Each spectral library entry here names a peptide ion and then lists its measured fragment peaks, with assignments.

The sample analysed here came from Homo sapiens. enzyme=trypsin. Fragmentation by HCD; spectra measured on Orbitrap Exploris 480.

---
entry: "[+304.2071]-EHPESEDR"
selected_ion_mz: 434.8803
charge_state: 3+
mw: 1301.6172
peakList:
  110.071: 1.00  # imm(H)
  110.074: 0.05
  112.087: 0.15  # imm(R-17)
  115.086: 0.06
  116.071: 0.07
  120.069: 0.05
  157.108: 0.05  # y1-18
  158.092: 0.15  # y1-17
  175.119: 0.70  # y1
  176.081: 0.05
  178.087: 0.04
  178.093: 0.04
  180.887: 0.04
  199.108: 0.20  # int PE-28
  208.953: 0.06
  210.950: 0.20
  212.948: 0.05
  217.082: 0.04  # int ES
  224.091: 0.04
  227.103: 0.11  # int PE
  230.170: 0.08
  272.165: 0.04
  273.119: 0.08  # y2-17
  276.216: 0.04
  290.146: 0.20  # y2
  305.214: 0.09  # intact tag
  320.303: 0.04
  346.973: 0.04
  355.789: 0.06
  355.803: 0.10
  357.216: 0.05
  357.656: 0.07  # y6-18^2
  362.809: 0.05
  366.662: 0.05  # y6^2
  378.731: 0.04
  378.748: 0.05
  379.742: 0.06
  381.745: 0.06
  382.755: 0.04
  394.793: 0.04
  398.835: 0.04
  400.780: 0.04
  403.245: 0.16
  405.252: 0.08
  406.262: 0.27  # a1
  416.768: 0.04
  417.759: 0.05
  426.754: 0.07
  433.252: 0.04
  453.731: 0.04
  489.192: 0.04  # y4-17
  506.220: 0.32  # y4
  543.321: 0.17  # a2
  548.830: 0.04
  571.316: 0.21  # b2
  617.252: 0.08  # y5-18
  635.262: 0.34  # y5
  695.377: 0.04
  706.744: 0.04
  711.348: 0.05
  732.314: 0.34  # y6
  749.013: 0.04
  910.729: 0.05
  1171.101: 0.07
Match probability: 0.98

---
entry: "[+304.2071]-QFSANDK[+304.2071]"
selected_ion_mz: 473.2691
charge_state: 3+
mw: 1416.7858
peakList:
  110.071: 0.05
  113.071: 0.02
  120.081: 0.90  # imm(F)
  136.076: 0.04
  141.066: 0.04  # int SA-18
  158.092: 0.03  # int AN-28
  159.076: 0.04  # int SA
  159.091: 0.02
  169.061: 0.02
  173.150: 0.02
  175.119: 0.09
  184.072: 0.02
  185.056: 0.03
  186.087: 0.03  # int AN
  194.648: 0.04
  202.082: 0.02  # int ND-28
  203.143: 0.08
  207.113: 0.03  # int FS-28
  217.097: 0.07  # int FS-18
  217.140: 0.05
  230.077: 0.03  # int ND
  230.170: 0.15
  235.108: 0.02  # int FS
  248.194: 0.05
  268.163: 0.07
  304.230: 0.02
  305.214: 0.32  # intact tag
  311.187: 0.02
  316.671: 0.05
  322.241: 0.11
  323.672: 0.03
  325.185: 0.06
  325.676: 0.02
  334.190: 0.02
  346.706: 0.03
  388.288: 0.13
  405.278: 0.15  # a1
  432.270: 0.06
  433.273: 1.00  # b1
  440.958: 0.03
  450.319: 0.02
  451.320: 0.34  # y1
  552.347: 0.11  # a2
  566.346: 0.20  # y2
  576.332: 0.03
  580.341: 0.31  # b2
  583.374: 0.05
  639.378: 0.05  # a3
  645.354: 0.02
  649.363: 0.18  # b3-18
  663.363: 0.11  # y3-17
  667.374: 0.17  # b3
  680.389: 0.10  # y3
  710.414: 0.02  # a4
  720.400: 0.02  # b4-18
  734.399: 0.06  # y4-17
  738.411: 0.05  # b4
  751.426: 0.04  # y4
  772.355: 0.02
  787.372: 0.03
  788.377: 0.05
  789.379: 0.05
  821.433: 0.02  # y5-17
  1010.627: 0.03
Match probability: 0.99

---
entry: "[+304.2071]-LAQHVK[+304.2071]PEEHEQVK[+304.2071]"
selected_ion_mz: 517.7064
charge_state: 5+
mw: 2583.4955
peakList:
  110.071: 1.00  # imm(H)
  120.081: 0.09
  136.076: 0.13
  146.060: 0.04
  147.076: 0.05
  159.092: 0.32
  175.119: 0.06
  209.140: 0.03
  221.103: 0.04
  230.170: 0.15
  233.092: 0.03
  240.098: 0.03
  249.098: 0.03  # int EH-18
  250.119: 0.15
  267.109: 0.05  # int EH
  279.646: 0.03
  305.214: 0.25  # intact tag
  323.225: 0.03
  355.219: 0.03
  356.145: 0.04  # int PEE
  363.733: 0.05
  369.217: 0.03  # b4-17^2
  377.730: 0.16  # b4^2
  388.288: 0.19
  390.304: 0.05  # a1
  404.283: 0.05
  418.298: 0.28  # b1
  420.241: 0.04
  427.264: 0.04  # b5^2
  429.279: 0.07  # b6^3
  442.314: 0.06
  451.320: 0.55  # y1
  461.304: 0.10
  472.778: 0.03  # y5^2
  489.336: 0.19  # b2
  504.644: 0.04  # b8^3
  506.362: 0.05
  506.836: 0.04
  532.378: 0.05  # y2-18
  538.352: 0.13
  547.659: 0.07  # b9^3
  550.388: 0.16  # y2
  560.372: 0.03
  563.857: 0.08
  589.399: 0.05  # a3
  594.305: 0.06
  617.394: 0.43  # b3
  625.384: 0.08
  637.392: 0.07
  641.342: 0.03  # y8-18^2
  643.416: 0.07  # b6^2
  650.348: 0.06  # y8^2
  651.326: 0.19
  661.420: 0.06  # y3-17
  668.353: 0.03
  678.447: 0.08  # y3
  712.417: 0.05
  713.419: 0.05
  750.305: 0.03  # int PEEHEQ
  754.453: 0.05  # b4
  788.448: 0.04  # int K[+304.2071]PEE
  788.940: 0.03
  807.489: 0.05  # y4
  1118.655: 0.03
Match probability: 0.99

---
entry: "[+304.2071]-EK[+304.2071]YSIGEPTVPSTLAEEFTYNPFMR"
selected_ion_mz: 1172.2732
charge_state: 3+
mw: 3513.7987
peakList:
  120.081: 0.14  # imm(F)
  152.057: 0.10
  167.082: 0.09  # int PS-18
  175.119: 0.20  # y1
  181.097: 0.22  # int PT-18
  185.092: 0.09  # int PS
  199.108: 0.15  # int PT
  212.103: 0.09  # int NP
  230.114: 0.14
  230.170: 0.37
  258.109: 0.13
  268.129: 0.21  # int PST-18
  277.118: 0.09  # int EF
  280.166: 0.08
  286.139: 0.15  # int PST
  305.214: 0.17  # intact tag
  376.252: 0.11
  433.783: 0.08  # b2^2
  434.257: 0.16  # b1
  451.320: 0.08
  488.754: 0.21
  515.316: 0.15  # b3^2
  533.254: 0.11  # y4-17
  550.281: 0.25  # y4
  558.831: 0.30  # b4^2
  601.375: 0.13
  615.372: 0.32  # b5^2
  643.883: 0.25  # b6^2
  647.297: 0.08  # y5-17
  664.322: 0.13  # y5
  676.357: 0.16
  694.407: 0.26
  708.405: 1.00  # b7^2
  756.931: 0.15  # b8^2
  785.443: 0.16
  793.959: 0.09
  798.450: 0.36  # b9-18^2
  807.455: 0.35  # b9^2
  827.387: 0.15  # y6
  842.994: 0.13
  848.487: 0.11
  856.987: 0.15  # b10^2
  866.559: 0.08  # b2
  877.433: 0.26
  928.437: 0.13  # y7
  961.538: 0.08
  976.500: 0.29
  1075.505: 0.20  # y8
  1116.656: 0.10  # b4
  1123.570: 0.17
  1192.592: 0.12
  1204.543: 0.13  # y9
  1210.600: 0.12
  1259.681: 0.13
  1260.684: 0.18
  1261.687: 0.20
  1333.591: 0.21  # y10
  1404.627: 0.21  # y11
  1415.804: 0.17  # b7
  1416.805: 0.18  # b7 M+1
  1518.715: 0.10
  1802.839: 0.42  # y15
  1803.845: 0.65  # y15 M+1
  2101.018: 0.11
Match probability: 0.99

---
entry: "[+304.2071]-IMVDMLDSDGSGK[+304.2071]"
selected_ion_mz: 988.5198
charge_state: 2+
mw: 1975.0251
peakList:
  110.071: 0.06
  120.081: 0.04
  136.076: 0.05
  173.150: 0.11
  175.119: 0.32
  201.124: 0.04
  216.098: 0.04
  230.170: 0.65
  248.194: 0.07
  279.178: 0.04
  288.203: 0.03
  304.230: 0.05
  305.214: 0.59  # intact tag
  311.171: 0.07
  329.182: 0.11
  346.143: 0.10  # int MVD
  355.197: 0.03
  388.288: 0.09
  390.303: 0.53  # a1
  412.218: 0.04
  418.298: 1.00  # b1
  423.232: 0.03
  442.267: 0.04
  451.320: 0.24  # y1
  483.256: 0.04
  497.278: 0.04
  508.341: 0.26  # y2
  521.344: 0.06  # a2
  525.302: 0.04
  538.352: 0.06
  543.313: 0.03
  549.339: 0.59  # b2
  595.373: 0.11  # y3
  596.339: 0.05
  620.413: 0.07  # a3
  648.407: 0.28  # b3
  652.395: 0.61  # y4
  699.335: 0.04
  700.337: 0.05
  763.434: 0.69  # b4
  767.422: 0.11  # y5
  854.453: 0.35  # y6
  866.479: 0.05  # a5
  894.475: 0.21  # b5
  944.552: 0.09
  958.567: 0.05
  969.481: 0.18  # y7
  970.568: 0.19
  1007.559: 0.10  # b6
  1058.489: 0.03
  1059.486: 0.03
  1082.565: 0.10  # y8
  1122.586: 0.20  # b7
  1213.605: 0.12  # y9
  1324.644: 0.09  # b9
  1328.634: 0.08  # y10
  1427.704: 0.05  # y11
  1558.738: 0.05  # y12
  1559.748: 0.06  # y12 M+1
  1803.901: 0.05
  1818.893: 0.03
  1819.905: 0.09
  1820.914: 0.17
  1821.916: 0.21
Match probability: 0.99

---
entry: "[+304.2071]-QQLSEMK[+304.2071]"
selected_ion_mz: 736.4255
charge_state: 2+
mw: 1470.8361
peakList:
  146.305: 0.04
  173.150: 0.11
  175.119: 0.11
  186.153: 0.04
  230.170: 1.00
  248.194: 0.10
  288.203: 0.30
  305.214: 0.46  # intact tag
  322.241: 0.08
  388.288: 0.14
  405.278: 0.28  # a1
  419.257: 0.12
  433.273: 0.77  # b1
  450.297: 0.07
  451.320: 0.60  # y1
  533.337: 0.17  # a2
  550.298: 0.06
  561.331: 0.68  # b2
  564.403: 0.06
  582.360: 0.37  # y2
  595.344: 0.04
  623.339: 0.06
  643.316: 0.05
  646.421: 0.18  # a3
  657.427: 0.05
  665.452: 0.05
  674.416: 0.43  # b3
  679.340: 0.09
  693.392: 0.04  # y3-18
  711.403: 0.19  # y3
  719.415: 0.07
  733.458: 0.04
  743.437: 0.05  # b4-18
  756.400: 0.04
  761.447: 0.27  # b4
  798.435: 0.42  # y4
  807.398: 0.10
  862.494: 0.09  # a5
  866.419: 0.04
  867.428: 0.05
  872.478: 0.08  # b5-18
  890.491: 0.38  # b5
  908.446: 0.09
  911.519: 0.19  # y5
  993.536: 0.05  # a6
  1003.516: 0.03  # b6-18
  1013.516: 0.03
  1021.528: 0.17  # b6
  1039.579: 0.13  # y6
  1087.563: 0.06
  1150.618: 0.04
  1161.609: 0.06
  1163.604: 0.04
  1167.636: 0.09
  1225.665: 0.03
  1242.679: 0.13
  1286.700: 0.04
  1296.703: 0.04
  1297.704: 0.08
  1298.704: 0.15
  1299.705: 0.21
  1314.718: 0.33
  1315.722: 0.57
  1316.725: 0.98
Match probability: 0.99